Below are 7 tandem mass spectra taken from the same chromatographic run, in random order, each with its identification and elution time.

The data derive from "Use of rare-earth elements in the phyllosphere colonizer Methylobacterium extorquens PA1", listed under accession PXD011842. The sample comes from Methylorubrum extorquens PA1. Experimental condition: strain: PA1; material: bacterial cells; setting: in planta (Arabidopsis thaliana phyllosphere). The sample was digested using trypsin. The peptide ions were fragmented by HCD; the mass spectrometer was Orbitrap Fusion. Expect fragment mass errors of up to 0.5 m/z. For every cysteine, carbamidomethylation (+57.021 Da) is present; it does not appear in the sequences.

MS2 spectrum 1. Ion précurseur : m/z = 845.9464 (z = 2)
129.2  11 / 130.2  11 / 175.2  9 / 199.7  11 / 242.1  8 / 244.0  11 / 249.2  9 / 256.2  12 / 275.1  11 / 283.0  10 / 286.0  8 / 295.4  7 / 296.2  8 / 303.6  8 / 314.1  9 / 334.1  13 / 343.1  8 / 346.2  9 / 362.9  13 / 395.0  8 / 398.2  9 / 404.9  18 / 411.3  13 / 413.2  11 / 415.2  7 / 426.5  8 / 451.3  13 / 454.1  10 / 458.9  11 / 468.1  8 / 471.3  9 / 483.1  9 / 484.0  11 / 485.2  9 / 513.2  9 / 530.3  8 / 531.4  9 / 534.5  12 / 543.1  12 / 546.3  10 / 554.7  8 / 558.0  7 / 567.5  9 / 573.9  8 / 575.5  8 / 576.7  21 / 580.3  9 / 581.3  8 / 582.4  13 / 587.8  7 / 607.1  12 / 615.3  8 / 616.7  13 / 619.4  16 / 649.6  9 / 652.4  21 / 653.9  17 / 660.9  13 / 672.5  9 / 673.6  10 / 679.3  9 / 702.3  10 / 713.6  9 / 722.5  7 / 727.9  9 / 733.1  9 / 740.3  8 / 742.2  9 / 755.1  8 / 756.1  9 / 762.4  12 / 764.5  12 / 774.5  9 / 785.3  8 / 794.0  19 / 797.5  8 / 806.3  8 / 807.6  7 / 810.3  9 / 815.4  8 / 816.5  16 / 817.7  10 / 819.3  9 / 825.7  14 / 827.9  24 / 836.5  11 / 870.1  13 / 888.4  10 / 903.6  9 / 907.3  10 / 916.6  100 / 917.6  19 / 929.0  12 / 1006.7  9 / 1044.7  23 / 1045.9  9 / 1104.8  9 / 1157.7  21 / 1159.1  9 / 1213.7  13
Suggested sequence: YGIAELKPGEEVMVR, very strong
Marked peaks: y1 at 175.2, y6 at 762.4, y7 at 819.3, y8 at 916.6, y8++ at 458.9, y9 at 1044.7, y10 at 1157.7, y14++ at 764.5, b3 at 334.1, y2-H2O at 256.2, y5-H2O at 615.3, y8 isotope at 917.6, y9 isotope at 1045.9
RT: 56.2 min

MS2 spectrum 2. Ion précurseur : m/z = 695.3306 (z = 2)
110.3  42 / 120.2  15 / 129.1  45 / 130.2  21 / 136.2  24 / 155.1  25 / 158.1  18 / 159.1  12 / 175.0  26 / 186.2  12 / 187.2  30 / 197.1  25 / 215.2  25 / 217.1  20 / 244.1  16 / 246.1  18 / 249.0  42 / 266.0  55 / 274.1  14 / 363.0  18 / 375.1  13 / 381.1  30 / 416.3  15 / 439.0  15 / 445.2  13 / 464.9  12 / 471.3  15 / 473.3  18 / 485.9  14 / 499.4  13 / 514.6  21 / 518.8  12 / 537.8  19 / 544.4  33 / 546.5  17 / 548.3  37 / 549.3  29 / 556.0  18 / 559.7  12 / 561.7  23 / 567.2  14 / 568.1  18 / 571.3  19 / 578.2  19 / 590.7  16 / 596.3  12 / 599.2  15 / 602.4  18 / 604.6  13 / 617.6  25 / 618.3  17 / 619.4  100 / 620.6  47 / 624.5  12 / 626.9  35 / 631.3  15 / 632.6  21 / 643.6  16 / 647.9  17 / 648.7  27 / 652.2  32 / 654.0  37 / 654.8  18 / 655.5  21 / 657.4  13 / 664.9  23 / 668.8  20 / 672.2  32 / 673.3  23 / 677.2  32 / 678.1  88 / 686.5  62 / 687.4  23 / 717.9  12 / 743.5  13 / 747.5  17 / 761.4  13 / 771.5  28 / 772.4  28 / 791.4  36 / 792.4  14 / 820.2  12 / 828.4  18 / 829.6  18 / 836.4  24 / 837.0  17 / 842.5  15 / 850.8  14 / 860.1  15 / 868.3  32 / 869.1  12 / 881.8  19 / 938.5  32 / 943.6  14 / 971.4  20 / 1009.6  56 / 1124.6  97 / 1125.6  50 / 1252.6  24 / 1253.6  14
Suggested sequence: HQDAFGDAPIYR, very strong
Marked peaks: y1 at 175.0, y4 at 548.3, y5 at 619.4, y7 at 791.4, y8 at 938.5, y9 at 1009.6, y10 at 1124.6, y11 at 1252.6, y11++ at 626.9, b2 at 266.0, b3 at 381.1, b5 at 599.2, b7 at 771.5, y1-NH3 at 158.1, b2-NH3 at 249.0, a5 at 571.3, p-H2O++ at 686.5, F immonium at 120.2, Y immonium at 136.2, y5 isotope at 620.6, y7 isotope at 792.4, y10 isotope at 1125.6, y11 isotope at 1253.6
RT: 39.7 min

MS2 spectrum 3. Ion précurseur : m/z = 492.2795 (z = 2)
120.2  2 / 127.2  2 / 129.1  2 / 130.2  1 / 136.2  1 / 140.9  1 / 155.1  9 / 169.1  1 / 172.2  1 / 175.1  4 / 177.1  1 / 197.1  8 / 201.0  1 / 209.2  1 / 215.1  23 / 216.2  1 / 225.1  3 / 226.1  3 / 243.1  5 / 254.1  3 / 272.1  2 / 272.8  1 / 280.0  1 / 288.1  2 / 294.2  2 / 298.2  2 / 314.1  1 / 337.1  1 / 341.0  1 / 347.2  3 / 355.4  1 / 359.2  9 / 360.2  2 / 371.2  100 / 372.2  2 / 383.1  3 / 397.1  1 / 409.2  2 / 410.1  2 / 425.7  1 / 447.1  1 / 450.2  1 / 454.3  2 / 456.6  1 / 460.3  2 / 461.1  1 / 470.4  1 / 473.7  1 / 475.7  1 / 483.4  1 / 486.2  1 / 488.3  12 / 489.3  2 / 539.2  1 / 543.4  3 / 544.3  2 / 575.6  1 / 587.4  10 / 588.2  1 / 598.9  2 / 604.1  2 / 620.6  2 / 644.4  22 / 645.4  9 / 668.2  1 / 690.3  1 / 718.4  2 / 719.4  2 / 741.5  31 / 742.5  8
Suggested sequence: ELPGVEALR, very strong
Marked peaks: y1 at 175.1, y2 at 288.1, y3 at 359.2, y4 at 488.3, y5 at 587.4, y6 at 644.4, y7 at 741.5, y7++ at 371.2, b2 at 243.1, b2-H2O at 225.1, b2-NH3 at 226.1, a2 at 215.1, y3 isotope at 360.2, y4 isotope at 489.3, y6 isotope at 645.4, y7 isotope at 742.5
RT: 52.8 min

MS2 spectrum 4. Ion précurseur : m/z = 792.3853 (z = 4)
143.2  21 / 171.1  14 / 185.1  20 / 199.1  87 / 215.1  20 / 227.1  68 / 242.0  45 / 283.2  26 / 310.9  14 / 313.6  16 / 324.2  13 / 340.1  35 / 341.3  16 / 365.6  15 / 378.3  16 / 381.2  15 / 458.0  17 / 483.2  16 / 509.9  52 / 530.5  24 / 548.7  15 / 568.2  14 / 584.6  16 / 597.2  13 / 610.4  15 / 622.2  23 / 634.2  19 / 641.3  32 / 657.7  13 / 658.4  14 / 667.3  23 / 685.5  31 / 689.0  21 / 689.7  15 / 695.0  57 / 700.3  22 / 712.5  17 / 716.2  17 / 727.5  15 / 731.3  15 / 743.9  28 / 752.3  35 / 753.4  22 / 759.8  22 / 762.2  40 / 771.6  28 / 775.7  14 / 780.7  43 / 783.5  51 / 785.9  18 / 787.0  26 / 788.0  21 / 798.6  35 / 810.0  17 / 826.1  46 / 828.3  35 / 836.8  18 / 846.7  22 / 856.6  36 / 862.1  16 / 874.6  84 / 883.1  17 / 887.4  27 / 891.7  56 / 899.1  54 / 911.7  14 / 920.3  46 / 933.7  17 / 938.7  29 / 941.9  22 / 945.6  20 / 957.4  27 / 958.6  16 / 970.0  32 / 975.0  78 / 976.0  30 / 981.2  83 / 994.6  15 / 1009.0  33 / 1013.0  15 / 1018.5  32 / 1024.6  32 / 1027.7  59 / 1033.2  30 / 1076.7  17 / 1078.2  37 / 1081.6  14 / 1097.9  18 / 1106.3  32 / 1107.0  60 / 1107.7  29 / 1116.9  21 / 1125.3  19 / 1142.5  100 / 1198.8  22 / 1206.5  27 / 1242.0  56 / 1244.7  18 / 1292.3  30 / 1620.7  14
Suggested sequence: LLAGTQTAQAGTSQGYDHTRDEGGFWASLK, very strong
Marked peaks: y14++ at 810.0, y15++ at 891.7, y16++ at 920.3, y18++ at 1027.7, y19++ at 1078.2, y20++ at 1107.0, y22++ at 1206.5, y23++ at 1242.0, y23+++ at 828.3, y24++ at 1292.3, y27+++ at 957.4, y28+++ at 981.2, b2 at 227.1, b28+++ at 970.0, b7-H2O at 667.3, a2 at 199.1, b7 or y18+++ at 685.5, y9 or b11-H2O at 994.6, y29+++ or y18-H2O++ at 1018.5, y21++ or b22-H2O++ at 1142.5
RT: 59.8 min

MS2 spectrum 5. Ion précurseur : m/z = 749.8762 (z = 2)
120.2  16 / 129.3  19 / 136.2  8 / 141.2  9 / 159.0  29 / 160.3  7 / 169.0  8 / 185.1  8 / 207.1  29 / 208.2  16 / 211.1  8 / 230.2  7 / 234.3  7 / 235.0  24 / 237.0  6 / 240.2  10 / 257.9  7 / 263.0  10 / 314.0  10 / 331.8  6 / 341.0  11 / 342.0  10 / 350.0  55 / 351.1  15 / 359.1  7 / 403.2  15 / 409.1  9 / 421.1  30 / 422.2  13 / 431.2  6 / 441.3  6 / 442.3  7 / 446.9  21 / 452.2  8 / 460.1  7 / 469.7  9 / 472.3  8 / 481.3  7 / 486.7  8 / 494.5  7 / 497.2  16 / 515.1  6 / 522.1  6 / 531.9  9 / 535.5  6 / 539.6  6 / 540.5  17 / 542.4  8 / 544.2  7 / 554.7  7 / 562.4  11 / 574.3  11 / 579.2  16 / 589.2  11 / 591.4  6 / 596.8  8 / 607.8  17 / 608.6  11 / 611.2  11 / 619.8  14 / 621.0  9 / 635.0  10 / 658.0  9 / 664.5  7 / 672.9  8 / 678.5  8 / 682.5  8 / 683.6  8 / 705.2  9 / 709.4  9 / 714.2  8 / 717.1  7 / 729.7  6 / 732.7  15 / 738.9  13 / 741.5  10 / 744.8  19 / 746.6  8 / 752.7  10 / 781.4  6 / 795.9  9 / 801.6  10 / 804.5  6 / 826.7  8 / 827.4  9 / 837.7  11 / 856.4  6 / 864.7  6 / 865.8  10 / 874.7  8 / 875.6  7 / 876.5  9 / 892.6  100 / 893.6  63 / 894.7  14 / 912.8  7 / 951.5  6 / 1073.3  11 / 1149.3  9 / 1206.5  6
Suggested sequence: SFDAWPINAGVHGK, very strong
Marked peaks: y5 at 497.2, y9 at 892.6, y9++ at 446.9, b2 at 235.0, b3 at 350.0, b4 at 421.1, b4-H2O at 403.2, b5-H2O at 589.2, a2 at 207.1, a5 at 579.2, W immonium at 159.0, b3 isotope at 351.1, y9 isotope at 893.6
RT: 54.9 min

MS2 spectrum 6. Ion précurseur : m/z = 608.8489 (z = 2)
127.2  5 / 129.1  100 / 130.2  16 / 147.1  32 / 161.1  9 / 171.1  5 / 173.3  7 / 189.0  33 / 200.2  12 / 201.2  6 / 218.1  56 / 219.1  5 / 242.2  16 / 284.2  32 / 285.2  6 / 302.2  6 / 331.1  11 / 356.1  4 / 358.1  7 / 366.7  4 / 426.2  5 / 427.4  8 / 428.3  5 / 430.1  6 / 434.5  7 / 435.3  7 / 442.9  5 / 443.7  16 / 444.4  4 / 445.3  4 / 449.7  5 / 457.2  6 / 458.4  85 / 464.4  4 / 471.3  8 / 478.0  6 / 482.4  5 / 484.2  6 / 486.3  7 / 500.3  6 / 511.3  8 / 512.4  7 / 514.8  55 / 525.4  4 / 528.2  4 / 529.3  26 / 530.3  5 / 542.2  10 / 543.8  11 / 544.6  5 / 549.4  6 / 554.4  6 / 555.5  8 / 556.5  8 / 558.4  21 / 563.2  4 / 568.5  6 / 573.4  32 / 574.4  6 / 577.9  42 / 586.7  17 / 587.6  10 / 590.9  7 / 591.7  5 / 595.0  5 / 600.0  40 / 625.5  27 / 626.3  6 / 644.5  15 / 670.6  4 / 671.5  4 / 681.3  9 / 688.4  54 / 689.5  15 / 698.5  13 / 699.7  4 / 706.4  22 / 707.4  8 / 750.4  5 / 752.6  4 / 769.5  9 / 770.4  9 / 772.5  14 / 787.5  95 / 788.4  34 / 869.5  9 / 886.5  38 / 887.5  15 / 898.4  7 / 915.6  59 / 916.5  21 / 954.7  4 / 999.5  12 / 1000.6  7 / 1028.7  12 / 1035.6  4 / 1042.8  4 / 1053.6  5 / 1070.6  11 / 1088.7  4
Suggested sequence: TSIKVDQNIAK, very strong
Marked peaks: y1 at 147.1, y2 at 218.1, y4 at 445.3, y5 at 573.4, y6 at 688.4, y7 at 787.5, y8 at 915.6, y8++ at 458.4, y9 at 1028.7, y9++ at 514.8, y10++ at 558.4, b2 at 189.0, b3 at 302.2, b5 at 529.3, b6 at 644.5, b7 at 772.5, b8 at 886.5, b8++ at 443.7, b9 at 999.5, b10 at 1070.6, y1-H2O at 129.1, y2-H2O at 200.2, y4-H2O at 427.4, y7-H2O at 769.5, y7-NH3 at 770.4, b2-H2O at 171.1, b3-H2O at 284.2, b5-H2O at 511.3, b8-NH3 at 869.5, b10-NH3 at 1053.6, a2 at 161.1, p-H2O++ at 600.0, b5 isotope at 530.3, y5 isotope at 574.4, y6 isotope at 689.5, y7 isotope at 788.4, b8 isotope at 887.5, y8 isotope at 916.5, b9 isotope at 1000.6
RT: 24.2 min

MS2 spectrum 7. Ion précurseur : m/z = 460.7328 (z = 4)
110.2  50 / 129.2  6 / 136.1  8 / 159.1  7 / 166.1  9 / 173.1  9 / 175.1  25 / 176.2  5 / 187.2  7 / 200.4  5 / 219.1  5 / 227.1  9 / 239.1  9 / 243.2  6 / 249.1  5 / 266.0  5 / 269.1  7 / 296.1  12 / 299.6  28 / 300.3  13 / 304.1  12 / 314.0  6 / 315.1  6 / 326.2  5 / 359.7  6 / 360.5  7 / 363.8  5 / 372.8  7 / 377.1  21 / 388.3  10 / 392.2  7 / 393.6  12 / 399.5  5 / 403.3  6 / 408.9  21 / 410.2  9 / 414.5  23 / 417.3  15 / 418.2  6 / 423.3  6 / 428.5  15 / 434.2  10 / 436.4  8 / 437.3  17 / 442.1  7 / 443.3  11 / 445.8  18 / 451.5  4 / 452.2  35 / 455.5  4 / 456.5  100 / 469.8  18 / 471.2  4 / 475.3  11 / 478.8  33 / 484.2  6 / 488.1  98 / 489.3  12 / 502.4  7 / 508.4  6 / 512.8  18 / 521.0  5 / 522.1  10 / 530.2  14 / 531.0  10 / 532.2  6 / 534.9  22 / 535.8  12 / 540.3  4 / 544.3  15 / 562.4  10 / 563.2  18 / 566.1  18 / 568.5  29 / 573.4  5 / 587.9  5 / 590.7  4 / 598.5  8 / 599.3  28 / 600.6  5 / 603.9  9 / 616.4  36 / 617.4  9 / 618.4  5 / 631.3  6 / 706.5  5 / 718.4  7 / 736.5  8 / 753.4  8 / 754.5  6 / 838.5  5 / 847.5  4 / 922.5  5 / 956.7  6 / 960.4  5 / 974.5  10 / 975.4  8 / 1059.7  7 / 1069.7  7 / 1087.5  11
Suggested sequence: HTGREYETIHQALER, very strong
Marked peaks: y1 at 175.1, y2 at 304.1, y3 at 417.3, y5 at 616.4, y6 at 753.4, y13+++ at 534.9, y14+++ at 568.5, b2 at 239.1, b3 at 296.1, b4 at 452.2, b7++ at 437.3, b8 at 974.5, b9 at 1087.5, b9++ at 544.3, y4-NH3 at 471.2, y5-NH3 at 599.3, b5-H2O at 563.2, b8-H2O++ at 478.8, b10-H2O++ at 603.9, b4-H2O or y7++ at 434.2, y8-H2O++ or b12+++ at 475.3, b8++ or y4 at 488.1, p-H2O++++ at 456.5, H immonium at 110.2, Y immonium at 136.1, y3 isotope at 418.2, y5 isotope at 617.4, b8 isotope at 975.4
RT: 26.1 min